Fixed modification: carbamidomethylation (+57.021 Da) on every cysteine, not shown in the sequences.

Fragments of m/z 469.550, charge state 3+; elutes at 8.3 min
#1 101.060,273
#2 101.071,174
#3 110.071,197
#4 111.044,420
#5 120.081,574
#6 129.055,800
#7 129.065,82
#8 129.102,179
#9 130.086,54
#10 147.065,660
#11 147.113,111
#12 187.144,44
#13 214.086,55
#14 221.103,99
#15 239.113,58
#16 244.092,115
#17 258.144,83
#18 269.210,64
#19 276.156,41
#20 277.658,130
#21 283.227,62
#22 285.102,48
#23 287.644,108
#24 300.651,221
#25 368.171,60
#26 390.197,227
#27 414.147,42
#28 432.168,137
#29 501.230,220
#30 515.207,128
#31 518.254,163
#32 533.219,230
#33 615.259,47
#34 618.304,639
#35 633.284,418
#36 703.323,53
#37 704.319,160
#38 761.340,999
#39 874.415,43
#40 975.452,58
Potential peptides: {"FM(ox)HTIGADQNEK": "99%"}
PTMs: oxidation on M2
Matched intensity: 56%
Bonds covered: 9 of 11
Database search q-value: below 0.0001
Species: Sordaria macrospora
Order taken from the database: F1-H3
Fragment annotation:
#1 101.060,273 = n/a
#2 101.071,174 = Q immonium
#3 110.071,197 = H immonium
#4 111.044,420 = n/a
#5 120.081,574 = F immonium
#6 129.055,800 = n/a
#7 129.065,82 = internal GA
#8 129.102,179 = y1-H2O
#9 130.086,54 = y1-NH3
#10 147.065,660 = n/a
#11 147.113,111 = y1
#12 187.144,44 = n/a
#13 214.086,55 = n/a
#14 221.103,99 = internal HT-H2O
#15 239.113,58 = internal HT
#16 244.092,115 = internal DQ
#17 258.144,83 = y2-H2O
#18 269.210,64 = n/a
#19 276.156,41 = y2
#20 277.658,130 = n/a
#21 283.227,62 = n/a
#22 285.102,48 = internal M(ox)H
#23 287.644,108 = n/a
#24 300.651,221 = n/a
#25 368.171,60 = b3-CH4SO
#26 390.197,227 = y3
#27 414.147,42 = n/a
#28 432.168,137 = b3
#29 501.230,220 = y4-NH3
#30 515.207,128 = b4-H2O
#31 518.254,163 = y4
#32 533.219,230 = b4
#33 615.259,47 = n/a
#34 618.304,639 = n/a
#35 633.284,418 = y5
#36 703.323,53 = b6
#37 704.319,160 = y6
#38 761.340,999 = y7
#39 874.415,43 = y8
#40 975.452,58 = n/a

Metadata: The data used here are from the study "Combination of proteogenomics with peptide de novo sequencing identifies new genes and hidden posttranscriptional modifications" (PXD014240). This sample is of Sordaria macrospora origin. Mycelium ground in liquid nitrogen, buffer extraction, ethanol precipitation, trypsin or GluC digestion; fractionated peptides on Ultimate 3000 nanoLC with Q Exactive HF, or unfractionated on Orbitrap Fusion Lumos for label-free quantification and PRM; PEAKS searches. Sample conditions: strain: R19027 (wild type); genotype: wild type; genome: PRJNA391581; material: mycelium; time: 7 days; medium: BMM liquid medium; method: trypsin digestion, pH 8. enzyme=trypsin.